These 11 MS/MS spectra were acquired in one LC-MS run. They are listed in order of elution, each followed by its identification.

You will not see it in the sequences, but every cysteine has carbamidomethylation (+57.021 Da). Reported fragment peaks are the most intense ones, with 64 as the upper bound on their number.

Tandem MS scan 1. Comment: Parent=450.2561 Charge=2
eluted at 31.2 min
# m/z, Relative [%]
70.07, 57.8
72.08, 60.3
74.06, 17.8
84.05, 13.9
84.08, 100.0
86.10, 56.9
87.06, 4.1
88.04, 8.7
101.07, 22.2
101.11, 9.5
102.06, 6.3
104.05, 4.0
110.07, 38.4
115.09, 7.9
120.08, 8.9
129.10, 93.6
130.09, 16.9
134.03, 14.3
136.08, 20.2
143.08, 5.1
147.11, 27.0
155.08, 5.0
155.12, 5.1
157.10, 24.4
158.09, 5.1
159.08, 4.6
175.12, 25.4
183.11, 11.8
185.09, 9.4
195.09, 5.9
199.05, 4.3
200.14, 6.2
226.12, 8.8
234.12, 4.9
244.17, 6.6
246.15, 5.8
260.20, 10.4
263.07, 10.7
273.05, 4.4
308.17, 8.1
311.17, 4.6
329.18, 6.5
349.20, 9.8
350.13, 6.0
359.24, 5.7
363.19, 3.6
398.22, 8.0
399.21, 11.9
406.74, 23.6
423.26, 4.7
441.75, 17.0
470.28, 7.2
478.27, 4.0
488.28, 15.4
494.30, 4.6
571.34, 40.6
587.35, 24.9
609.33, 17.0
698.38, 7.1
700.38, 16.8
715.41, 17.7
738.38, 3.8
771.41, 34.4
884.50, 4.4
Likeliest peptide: KAEPLWR (0.98)
PTMs: none
Theoretical neutral mass: 898.5025 Da
Cleavages seen: 4 of 6
Observed mass: 898.498 Da
Matched peaks: 70.07 (imm. P) | 84.05 (imm. E-H2O) | 84.08 (imm. K-NH3) | 86.10 (imm. L/I) | 101.11 (a1) | 102.06 (imm. E) | 158.09 (y1-NH3) | 175.12 (y1) | 183.11 (b2-NH3) | 200.14 (b2) | 311.17 (b3-H2O) | 329.18 (b3) | 441.75 (precursor-NH3(2+)) | 571.34 (y4) | 700.38 (y5) | 771.41 (y6)

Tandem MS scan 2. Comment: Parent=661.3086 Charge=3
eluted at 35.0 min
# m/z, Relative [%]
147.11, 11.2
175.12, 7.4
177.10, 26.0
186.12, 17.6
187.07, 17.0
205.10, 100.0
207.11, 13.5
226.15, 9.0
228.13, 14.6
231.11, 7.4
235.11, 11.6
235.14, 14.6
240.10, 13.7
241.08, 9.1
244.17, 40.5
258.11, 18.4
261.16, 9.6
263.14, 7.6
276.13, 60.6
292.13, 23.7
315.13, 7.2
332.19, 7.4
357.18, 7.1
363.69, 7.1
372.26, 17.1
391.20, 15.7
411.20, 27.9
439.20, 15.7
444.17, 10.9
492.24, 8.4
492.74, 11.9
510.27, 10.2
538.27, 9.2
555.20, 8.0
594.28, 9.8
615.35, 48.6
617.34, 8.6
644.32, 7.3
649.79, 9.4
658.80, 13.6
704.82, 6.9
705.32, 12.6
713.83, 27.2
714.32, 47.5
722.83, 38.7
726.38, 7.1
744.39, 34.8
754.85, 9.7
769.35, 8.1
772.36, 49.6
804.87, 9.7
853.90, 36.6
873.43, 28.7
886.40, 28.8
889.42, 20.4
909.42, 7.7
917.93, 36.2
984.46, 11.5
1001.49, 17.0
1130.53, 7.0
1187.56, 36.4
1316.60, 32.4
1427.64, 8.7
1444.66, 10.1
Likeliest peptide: FGAYVQEGEQEEGGEKPK (0.99)
PTMs: none
Theoretical neutral mass: 1980.9065 Da
Cleavages seen: 15 of 17
Observed mass: 1980.904 Da
Matched peaks: 147.11 (y1) | 177.10 (a2) | 187.07 (internal EG) | 205.10 (b2) | 207.11 (internal AY-CO) | 226.15 (y2-H2O) | 228.13 (internal VQ) | 235.11 (internal AY) | 235.14 (internal YV-CO) | 240.10 (internal QE-H2O) | 244.17 (y2) | 258.11 (internal QE) | 263.14 (internal YV) | 276.13 (b3) | 292.13 (internal GAY) | 315.13 (internal QEG) | 357.18 (internal VQE) | 363.69 (y7-H2O(2+)) | 372.26 (y3) | 391.20 (internal YVQ) | 411.20 (a4) | 439.20 (b4) | 492.24 (y9-H2O(2+)) | 492.74 (y9-NH3(2+)) | 510.27 (a5) | 538.27 (b5) | 594.28 (y11(2+)) | 615.35 (y6) | 649.79 (y12-H2O(2+)) | 658.80 (y12(2+)) | 713.83 (y13-H2O(2+)) | 714.32 (y13-NH3(2+)) | 722.83 (y13(2+)) | 726.38 (y7-H2O) | 744.39 (y7) | 772.36 (y14(2+)) | 853.90 (y15(2+)) | 873.43 (y8) | 889.42 (y16(2+)) | 917.93 (y17(2+)) | 984.46 (y9-NH3) | 1001.49 (y9) | 1130.53 (y10) | 1187.56 (y11) | 1316.60 (y12) | 1427.64 (y13-NH3) | 1444.66 (y13)

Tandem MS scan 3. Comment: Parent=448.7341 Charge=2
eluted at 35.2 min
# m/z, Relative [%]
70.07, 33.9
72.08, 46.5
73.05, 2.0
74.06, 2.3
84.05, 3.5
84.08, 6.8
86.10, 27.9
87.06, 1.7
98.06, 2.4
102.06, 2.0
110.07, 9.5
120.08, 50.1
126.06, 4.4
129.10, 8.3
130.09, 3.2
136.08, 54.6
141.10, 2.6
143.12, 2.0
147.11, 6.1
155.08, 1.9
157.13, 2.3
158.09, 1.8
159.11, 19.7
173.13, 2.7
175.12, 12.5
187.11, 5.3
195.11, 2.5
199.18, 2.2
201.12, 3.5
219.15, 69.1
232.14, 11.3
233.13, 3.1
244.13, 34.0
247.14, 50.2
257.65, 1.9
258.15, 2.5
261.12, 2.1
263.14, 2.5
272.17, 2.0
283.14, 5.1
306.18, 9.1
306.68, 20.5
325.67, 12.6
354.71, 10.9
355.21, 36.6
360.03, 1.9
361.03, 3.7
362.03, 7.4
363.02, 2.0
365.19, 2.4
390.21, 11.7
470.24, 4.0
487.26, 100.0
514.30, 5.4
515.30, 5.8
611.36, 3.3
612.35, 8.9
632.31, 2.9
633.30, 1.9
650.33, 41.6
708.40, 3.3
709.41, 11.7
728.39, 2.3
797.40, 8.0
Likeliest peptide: VFYPGTGR (0.99)
PTMs: none
Theoretical neutral mass: 895.4552 Da
Cleavages seen: 6 of 7
Observed mass: 895.454 Da
Matched peaks: 70.07 (imm. P) | 72.08 (imm. V) | 74.06 (imm. T) | 120.08 (imm. F) | 136.08 (imm. Y) | 155.08 (internal PG) | 158.09 (y1-NH3) | 175.12 (y1) | 219.15 (a2) | 232.14 (y2) | 233.13 (internal YP-CO) | 244.13 (y5(2+)) | 247.14 (b2) | 261.12 (internal YP) | 325.67 (y6(2+)) | 390.21 (y4) | 470.24 (y5-NH3) | 487.26 (y5) | 632.31 (y6-H2O) | 633.30 (y6-NH3) | 650.33 (y6) | 797.40 (y7)

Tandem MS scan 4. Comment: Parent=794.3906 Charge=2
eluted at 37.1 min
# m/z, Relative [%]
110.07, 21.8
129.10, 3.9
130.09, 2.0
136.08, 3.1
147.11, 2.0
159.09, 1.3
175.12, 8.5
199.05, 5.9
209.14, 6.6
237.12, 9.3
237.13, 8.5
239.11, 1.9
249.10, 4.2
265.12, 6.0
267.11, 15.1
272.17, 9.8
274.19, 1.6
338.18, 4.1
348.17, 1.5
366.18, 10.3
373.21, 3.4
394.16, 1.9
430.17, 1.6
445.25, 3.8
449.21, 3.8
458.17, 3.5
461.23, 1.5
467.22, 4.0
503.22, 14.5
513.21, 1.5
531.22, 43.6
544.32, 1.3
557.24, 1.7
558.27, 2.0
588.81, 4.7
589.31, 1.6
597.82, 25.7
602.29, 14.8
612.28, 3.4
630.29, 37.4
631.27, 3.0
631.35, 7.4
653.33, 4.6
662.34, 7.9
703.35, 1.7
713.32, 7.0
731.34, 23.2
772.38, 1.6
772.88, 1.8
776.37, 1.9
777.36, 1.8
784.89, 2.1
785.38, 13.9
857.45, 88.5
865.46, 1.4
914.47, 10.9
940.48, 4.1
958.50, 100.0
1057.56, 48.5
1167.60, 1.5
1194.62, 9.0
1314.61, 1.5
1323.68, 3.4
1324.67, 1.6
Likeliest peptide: TYEHVTPESVGNVR (0.99)
PTMs: none
Theoretical neutral mass: 1586.7689 Da
Cleavages seen: 10 of 13
Observed mass: 1586.767 Da
Matched peaks: 110.07 (imm. H) | 136.08 (imm. Y) | 175.12 (y1) | 209.14 (internal HV-CO) | 237.12 (a2) | 237.13 (internal HV) | 239.11 (internal EH-CO) | 249.10 (internal EH-H2O) | 265.12 (b2) | 267.11 (internal EH) | 274.19 (y2) | 338.18 (internal HVT) | 348.17 (internal EHV-H2O) | 366.18 (internal EHV) | 394.16 (b3) | 430.17 (internal YEH) | 445.25 (y4) | 467.22 (internal EHVT) | 503.22 (a4) | 513.21 (b4-H2O) | 531.22 (b4) | 544.32 (y5) | 588.81 (y11-H2O(2+)) | 589.31 (y11-NH3(2+)) | 597.82 (y11(2+)) | 602.29 (a5) | 612.28 (b5-H2O) | 630.29 (b5) | 631.35 (y6) | 653.33 (y12-H2O(2+)) | 662.34 (y12(2+)) | 713.32 (b6-H2O) | 731.34 (b6) | 785.38 (precursor-H2O(2+)) | 857.45 (y8) | 940.48 (y9-H2O) | 958.50 (y9) | 1057.56 (y10) | 1194.62 (y11)

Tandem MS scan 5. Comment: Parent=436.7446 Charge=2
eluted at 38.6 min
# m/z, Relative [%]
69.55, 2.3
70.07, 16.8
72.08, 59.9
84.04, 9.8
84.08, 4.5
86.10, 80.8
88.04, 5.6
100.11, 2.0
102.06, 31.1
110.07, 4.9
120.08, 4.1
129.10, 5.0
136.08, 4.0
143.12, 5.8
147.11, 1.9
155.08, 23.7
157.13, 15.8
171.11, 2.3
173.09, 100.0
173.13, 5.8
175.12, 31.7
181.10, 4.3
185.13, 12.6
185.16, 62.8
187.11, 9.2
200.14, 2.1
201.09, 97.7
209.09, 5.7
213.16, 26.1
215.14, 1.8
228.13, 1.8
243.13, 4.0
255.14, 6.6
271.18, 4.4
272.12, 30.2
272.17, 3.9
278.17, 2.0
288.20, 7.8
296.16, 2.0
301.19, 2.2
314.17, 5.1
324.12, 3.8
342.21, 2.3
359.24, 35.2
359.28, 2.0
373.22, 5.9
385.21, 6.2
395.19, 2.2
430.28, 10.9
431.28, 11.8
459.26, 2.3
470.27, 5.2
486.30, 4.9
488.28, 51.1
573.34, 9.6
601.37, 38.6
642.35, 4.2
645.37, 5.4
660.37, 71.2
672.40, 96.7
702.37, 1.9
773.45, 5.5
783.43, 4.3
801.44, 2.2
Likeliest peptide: AEALEAIR (0.99)
PTMs: none
Theoretical neutral mass: 871.4763 Da
Cleavages seen: 7 of 7
Observed mass: 871.475 Da
Matched peaks: 84.04 (imm. E-H2O) | 86.10 (imm. L/I) | 102.06 (imm. E) | 157.13 (internal AL-CO) | 173.09 (a2) | 175.12 (y1) | 185.13 (internal AL) | 201.09 (b2) | 215.14 (internal LE-CO) | 243.13 (internal LE) | 271.18 (y2-NH3) | 272.12 (b3) | 288.20 (y2) | 296.16 (internal EAL-H2O) | 301.19 (y5(2+)) | 314.17 (internal EAL) | 342.21 (y3-NH3) | 359.24 (y3) | 385.21 (b4) | 470.27 (y4-H2O) | 488.28 (y4) | 601.37 (y5) | 672.40 (y6) | 783.43 (y7-H2O) | 801.44 (y7)
Apparently also in the isolation window: VLSSLTPR/2 at m/z 436.76, with 213.16 (b2) | 272.17 (y2) | 373.22 (y3) | 486.30 (y4) | 573.34 (y5) | 660.37 (y6) | 773.45 (y7)

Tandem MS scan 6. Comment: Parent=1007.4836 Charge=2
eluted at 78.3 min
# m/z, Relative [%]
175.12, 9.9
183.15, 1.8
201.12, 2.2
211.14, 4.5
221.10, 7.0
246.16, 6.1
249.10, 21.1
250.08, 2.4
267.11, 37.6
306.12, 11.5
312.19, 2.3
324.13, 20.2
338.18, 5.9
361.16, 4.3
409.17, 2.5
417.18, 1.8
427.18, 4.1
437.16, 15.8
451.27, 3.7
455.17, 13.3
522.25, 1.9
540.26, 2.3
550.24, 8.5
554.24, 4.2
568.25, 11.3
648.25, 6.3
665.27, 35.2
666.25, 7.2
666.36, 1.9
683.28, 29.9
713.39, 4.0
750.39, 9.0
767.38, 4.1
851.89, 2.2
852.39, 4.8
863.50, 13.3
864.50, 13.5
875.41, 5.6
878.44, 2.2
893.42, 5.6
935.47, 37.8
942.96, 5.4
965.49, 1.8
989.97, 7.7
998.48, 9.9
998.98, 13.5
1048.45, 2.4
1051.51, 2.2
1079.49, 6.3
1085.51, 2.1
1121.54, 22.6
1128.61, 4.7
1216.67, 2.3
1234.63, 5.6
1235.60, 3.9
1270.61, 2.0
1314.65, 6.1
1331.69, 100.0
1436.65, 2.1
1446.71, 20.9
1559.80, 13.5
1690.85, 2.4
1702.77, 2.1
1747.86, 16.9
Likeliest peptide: EHGMLDPLWGQGNQIYR (0.99)
PTMs: none
Theoretical neutral mass: 2012.9527 Da
Cleavages seen: 14 of 16
Observed mass: 2012.953 Da
Matched peaks: 175.12 (y1) | 183.15 (internal PL-CO) | 211.14 (internal PL) | 249.10 (b2-H2O) | 267.11 (b2) | 306.12 (b3-H2O) | 324.13 (b3) | 338.18 (y2) | 417.18 (internal GMLD) | 427.18 (a4) | 437.16 (b4-H2O) | 451.27 (y3) | 455.17 (b4) | 540.26 (a5) | 550.24 (b5-H2O) | 568.25 (b5) | 665.27 (b6-H2O) | 683.28 (b6) | 750.39 (y6) | 875.41 (b8-H2O) | 878.44 (y7) | 893.42 (b8) | 935.47 (y8) | 942.96 (y16(2+)) | 998.48 (precursor-H2O(2+)) | 998.98 (precursor-NH3(2+)) | 1051.51 (a9) | 1079.49 (b9) | 1121.54 (y9) | 1234.63 (y10) | 1314.65 (y11-NH3) | 1331.69 (y11) | 1446.71 (y12) | 1559.80 (y13) | 1690.85 (y14) | 1747.86 (y15)

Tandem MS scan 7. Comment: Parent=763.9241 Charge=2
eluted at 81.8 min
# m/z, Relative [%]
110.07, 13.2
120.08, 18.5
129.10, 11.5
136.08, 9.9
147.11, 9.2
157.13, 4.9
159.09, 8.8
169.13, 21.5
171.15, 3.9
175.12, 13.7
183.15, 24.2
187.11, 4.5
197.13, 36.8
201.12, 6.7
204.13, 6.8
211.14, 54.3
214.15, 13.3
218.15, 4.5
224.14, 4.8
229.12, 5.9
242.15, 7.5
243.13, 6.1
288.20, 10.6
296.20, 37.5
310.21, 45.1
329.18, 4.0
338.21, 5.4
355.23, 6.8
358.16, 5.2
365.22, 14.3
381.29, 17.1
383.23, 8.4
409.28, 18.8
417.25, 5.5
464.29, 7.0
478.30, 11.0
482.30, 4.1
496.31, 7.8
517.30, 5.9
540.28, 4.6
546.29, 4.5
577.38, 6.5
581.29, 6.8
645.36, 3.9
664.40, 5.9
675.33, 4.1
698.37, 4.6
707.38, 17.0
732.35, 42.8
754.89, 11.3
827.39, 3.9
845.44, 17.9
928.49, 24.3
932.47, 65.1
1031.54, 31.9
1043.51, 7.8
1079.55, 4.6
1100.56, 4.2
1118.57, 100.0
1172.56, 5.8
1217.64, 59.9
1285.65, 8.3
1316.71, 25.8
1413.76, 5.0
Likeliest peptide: LPVVSVSIGEEELR (0.99)
PTMs: none
Theoretical neutral mass: 1525.8352 Da
Cleavages seen: 13 of 13
Observed mass: 1525.834 Da
Matched peaks: 169.13 (internal PV-CO) | 175.12 (y1) | 183.15 (a2) | 187.11 (internal VS) | 197.13 (internal PV) | 201.12 (internal SI) | 211.14 (b2) | 243.13 (internal EL) | 288.20 (y2) | 296.20 (internal PVV) | 310.21 (b3) | 381.29 (a4) | 383.23 (internal PVVS) | 409.28 (b4) | 417.25 (y3) | 478.30 (b5-H2O) | 482.30 (internal PVVSV) | 496.31 (b5) | 546.29 (y4) | 577.38 (b6-H2O) | 664.40 (b7-H2O) | 675.33 (y5) | 698.37 (y13-H2O(2+)) | 707.38 (y13(2+)) | 732.35 (y6) | 845.44 (y7) | 932.47 (y8) | 1031.54 (y9) | 1100.56 (y10-H2O) | 1118.57 (y10) | 1217.64 (y11) | 1316.71 (y12) | 1413.76 (y13)
Apparently also in the isolation window: QLLEDPWQGIEAK/2 at m/z 763.90, with 147.11 (y1) | 218.15 (y2) | 242.15 (b2) | 355.23 (b3) | 517.30 (y5) | 645.36 (y6) | 928.49 (y8) | 1043.51 (y9) | 1172.56 (y10) | 1285.65 (y11)

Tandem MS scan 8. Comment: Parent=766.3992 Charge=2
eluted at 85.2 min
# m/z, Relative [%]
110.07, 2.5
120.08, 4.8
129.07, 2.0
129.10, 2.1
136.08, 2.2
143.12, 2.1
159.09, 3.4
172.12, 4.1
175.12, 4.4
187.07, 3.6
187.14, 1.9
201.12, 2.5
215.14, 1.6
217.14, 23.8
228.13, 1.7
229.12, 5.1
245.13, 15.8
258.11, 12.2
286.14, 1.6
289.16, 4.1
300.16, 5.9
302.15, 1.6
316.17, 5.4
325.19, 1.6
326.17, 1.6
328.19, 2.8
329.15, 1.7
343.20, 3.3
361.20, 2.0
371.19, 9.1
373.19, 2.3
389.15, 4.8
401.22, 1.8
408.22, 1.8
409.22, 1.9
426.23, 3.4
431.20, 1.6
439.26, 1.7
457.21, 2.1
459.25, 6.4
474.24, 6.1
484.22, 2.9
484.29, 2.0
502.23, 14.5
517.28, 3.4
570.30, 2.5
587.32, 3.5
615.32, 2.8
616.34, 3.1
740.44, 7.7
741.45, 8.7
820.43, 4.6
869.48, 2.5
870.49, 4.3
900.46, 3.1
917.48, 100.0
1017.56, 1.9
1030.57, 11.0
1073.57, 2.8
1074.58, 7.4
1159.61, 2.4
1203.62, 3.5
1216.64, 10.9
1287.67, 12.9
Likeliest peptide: MLAGEIPGFVVENR (0.99)
PTMs: none
Theoretical neutral mass: 1530.7864 Da
Cleavages seen: 10 of 13
Observed mass: 1530.784 Da
Matched peaks: 120.08 (imm. F) | 129.07 (internal AG) | 175.12 (y1) | 187.07 (internal GE) | 201.12 (internal VE-CO) | 217.14 (a2) | 229.12 (internal VE) | 245.13 (b2) | 258.11 (internal AGE) | 289.16 (y2) | 300.16 (internal GEI) | 302.15 (internal PGF) | 316.17 (b3) | 328.19 (internal VVE) | 371.19 (internal LAGE) | 401.22 (internal PGFV) | 459.25 (y8(2+)) | 474.24 (a5) | 484.22 (b5-H2O) | 502.23 (b5) | 517.28 (y4) | 587.32 (a6) | 615.32 (b6) | 616.34 (y5) | 820.43 (y7) | 900.46 (y8-NH3) | 917.48 (y8) | 1030.57 (y9) | 1159.61 (y10) | 1216.64 (y11) | 1287.67 (y12)

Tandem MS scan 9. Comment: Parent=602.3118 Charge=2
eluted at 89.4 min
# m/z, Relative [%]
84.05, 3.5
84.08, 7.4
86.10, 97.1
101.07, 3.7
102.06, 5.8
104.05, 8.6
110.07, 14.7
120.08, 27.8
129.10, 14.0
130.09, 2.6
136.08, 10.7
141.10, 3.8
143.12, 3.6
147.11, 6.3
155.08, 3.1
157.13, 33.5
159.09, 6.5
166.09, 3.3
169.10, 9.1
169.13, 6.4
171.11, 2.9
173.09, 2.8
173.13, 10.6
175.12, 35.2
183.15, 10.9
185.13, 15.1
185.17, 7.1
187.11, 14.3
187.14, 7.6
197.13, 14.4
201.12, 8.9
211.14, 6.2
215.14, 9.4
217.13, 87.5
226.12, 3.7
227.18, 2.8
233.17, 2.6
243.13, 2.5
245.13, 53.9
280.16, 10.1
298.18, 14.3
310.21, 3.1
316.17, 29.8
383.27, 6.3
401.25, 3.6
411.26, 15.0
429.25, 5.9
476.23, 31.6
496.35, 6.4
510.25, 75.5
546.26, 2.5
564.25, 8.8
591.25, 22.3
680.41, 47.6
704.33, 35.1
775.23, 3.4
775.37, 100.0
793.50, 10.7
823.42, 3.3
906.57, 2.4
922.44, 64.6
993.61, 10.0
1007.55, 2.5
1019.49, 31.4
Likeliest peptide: LAPFALDWDR (0.99)
PTMs: none
Theoretical neutral mass: 1202.6084 Da
Cleavages seen: 7 of 9
Observed mass: 1202.609 Da
Matched peaks: 86.10 (imm. L/I) | 120.08 (imm. F) | 141.10 (internal AP-CO) | 157.13 (a2) | 159.09 (imm. W) | 169.10 (internal AP) | 175.12 (y1) | 185.13 (b2) | 217.13 (internal PF-CO) | 245.13 (internal PF) | 316.17 (internal APF) | 401.25 (a4) | 429.25 (b4) | 476.23 (y3) | 510.25 (y8(2+)) | 591.25 (y4) | 704.33 (y5) | 775.37 (y6) | 922.44 (y7) | 1019.49 (y8)
Apparently also in the isolation window: LPSILPPLTPR/2 at m/z 602.38, with 211.14 (b2) | 298.18 (b3) | 411.26 (b4) | 680.41 (y6) | 906.57 (y8) | 993.61 (y9)

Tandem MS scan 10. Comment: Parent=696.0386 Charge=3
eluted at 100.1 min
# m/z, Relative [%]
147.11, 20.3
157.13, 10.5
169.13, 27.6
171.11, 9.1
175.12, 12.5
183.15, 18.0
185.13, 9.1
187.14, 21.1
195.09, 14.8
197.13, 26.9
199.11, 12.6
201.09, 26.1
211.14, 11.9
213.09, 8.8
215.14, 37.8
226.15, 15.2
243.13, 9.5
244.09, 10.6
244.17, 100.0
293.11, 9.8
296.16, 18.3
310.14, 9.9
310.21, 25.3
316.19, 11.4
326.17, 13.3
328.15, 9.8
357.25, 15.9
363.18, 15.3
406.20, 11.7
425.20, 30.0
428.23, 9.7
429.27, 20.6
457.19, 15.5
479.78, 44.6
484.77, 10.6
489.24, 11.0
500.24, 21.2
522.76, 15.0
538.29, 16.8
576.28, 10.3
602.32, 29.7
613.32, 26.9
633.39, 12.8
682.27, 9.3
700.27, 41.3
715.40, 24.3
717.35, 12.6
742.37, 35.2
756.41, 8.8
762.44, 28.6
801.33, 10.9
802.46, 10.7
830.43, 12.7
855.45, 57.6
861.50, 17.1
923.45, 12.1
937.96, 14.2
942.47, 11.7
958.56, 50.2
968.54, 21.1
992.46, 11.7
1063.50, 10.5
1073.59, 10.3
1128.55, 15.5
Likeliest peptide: ITITPTEEGADPVEYLIPK (0.99)
PTMs: none
Theoretical neutral mass: 2085.0882 Da
Cleavages seen: 12 of 18
Observed mass: 2085.094 Da
Matched peaks: 147.11 (y1) | 187.14 (a2) | 197.13 (b2-H2O) | 215.14 (b2) | 226.15 (y2-H2O) | 244.09 (internal GAD) | 244.17 (y2) | 310.14 (internal PTE-H2O) | 310.21 (b3-H2O) | 316.19 (internal TIT) | 326.17 (internal PVE) | 328.15 (internal PTE) | 357.25 (y3) | 406.20 (internal EYL) | 429.27 (b4) | 457.19 (internal PTEE) | 479.78 (y8(2+)) | 489.24 (internal PVEY) | 602.32 (internal PVEYL) | 633.39 (y5) | 715.40 (internal PVEYLI) | 756.41 (b7) | 762.44 (y6) | 861.50 (y7) | 942.47 (b9) | 958.56 (y8) | 1073.59 (y9) | 1128.55 (b11)

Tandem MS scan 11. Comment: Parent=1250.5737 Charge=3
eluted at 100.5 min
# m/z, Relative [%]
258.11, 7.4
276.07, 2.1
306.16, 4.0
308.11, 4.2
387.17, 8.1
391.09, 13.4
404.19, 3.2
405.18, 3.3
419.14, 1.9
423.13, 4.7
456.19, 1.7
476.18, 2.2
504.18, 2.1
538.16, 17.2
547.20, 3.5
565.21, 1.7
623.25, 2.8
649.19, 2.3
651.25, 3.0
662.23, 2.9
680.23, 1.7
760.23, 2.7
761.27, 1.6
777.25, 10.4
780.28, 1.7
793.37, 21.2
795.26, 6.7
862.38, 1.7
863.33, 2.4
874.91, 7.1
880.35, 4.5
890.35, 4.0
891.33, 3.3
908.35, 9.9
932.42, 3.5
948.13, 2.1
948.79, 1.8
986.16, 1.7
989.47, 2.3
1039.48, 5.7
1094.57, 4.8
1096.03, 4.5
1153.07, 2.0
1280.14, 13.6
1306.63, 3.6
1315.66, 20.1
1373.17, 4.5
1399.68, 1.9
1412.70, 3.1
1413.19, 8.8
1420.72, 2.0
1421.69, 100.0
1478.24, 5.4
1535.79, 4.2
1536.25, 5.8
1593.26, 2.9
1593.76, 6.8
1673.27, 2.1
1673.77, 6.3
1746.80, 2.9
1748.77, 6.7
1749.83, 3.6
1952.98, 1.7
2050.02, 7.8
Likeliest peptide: EQFCDDIPDAGPTIITLDAQQDELRDMNLEMR (0.99)
PTMs: only the fixed ones
Theoretical neutral mass: 3748.7019 Da
Cleavages seen: 16 of 31
Observed mass: 3748.699 Da
Matched peaks: 258.11 (b2) | 276.07 (internal CD) | 306.16 (y2) | 308.11 (internal FC) | 387.17 (b3-H2O) | 391.09 (internal CDD) | 405.18 (b3) | 423.13 (internal FCD) | 504.18 (internal CDDI) | 538.16 (internal FCDD) | 547.20 (b4-H2O) | 565.21 (b4) | 662.23 (b5-H2O) | 680.23 (b5) | 777.25 (b6-H2O) | 793.37 (y6) | 795.26 (b6) | 874.91 (y14(2+)) | 880.35 (a7) | 891.33 (b7-NH3) | 908.35 (b7) | 932.42 (y15(2+)) | 1039.48 (y17(2+)) | 1096.03 (y18(2+)) | 1280.14 (y22(2+)) | 1306.63 (y10) | 1315.66 (y23(2+)) | 1373.17 (y24(2+)) | 1412.70 (y25-H2O(2+)) | 1413.19 (y25-NH3(2+)) | 1478.24 (y26(2+)) | 1593.26 (y28(2+)) | 1593.76 (y28(2+) 13C) | 1673.27 (y29(2+)) | 1673.77 (y29(2+) 13C) | 1746.80 (y30(2+))

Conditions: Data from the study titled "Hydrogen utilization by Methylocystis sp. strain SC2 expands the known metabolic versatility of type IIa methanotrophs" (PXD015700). This sample is of Methylocystis hydrogenophila origin. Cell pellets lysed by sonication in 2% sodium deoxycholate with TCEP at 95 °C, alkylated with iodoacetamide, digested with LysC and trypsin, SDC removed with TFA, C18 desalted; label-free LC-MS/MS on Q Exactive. Digested with trypsin. These spectra were measured on Q Exactive.